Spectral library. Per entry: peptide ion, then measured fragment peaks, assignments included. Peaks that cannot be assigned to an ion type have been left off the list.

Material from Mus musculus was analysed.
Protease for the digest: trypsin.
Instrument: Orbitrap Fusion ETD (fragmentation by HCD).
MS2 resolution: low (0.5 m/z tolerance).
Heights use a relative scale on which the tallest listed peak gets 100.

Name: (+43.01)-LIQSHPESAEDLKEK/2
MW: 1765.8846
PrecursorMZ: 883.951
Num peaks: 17
129.22 72 a1+
147.13 24 y1+
157.09 26 b1+
242.17 23 a2+
270.14 21 b2+
276.13 33 y2+
404.25 24 y3+
485.26 22 b4+
517.40 43 y4+
604.45 28 b5-H2O+
622.43 25 b5+
632.59 23 y5+
641.79 22 y11++
749.58 23 y13++
806.20 27 y14++
1145.63 100 y10+
1250.60 21 b11+
Confidence: 85%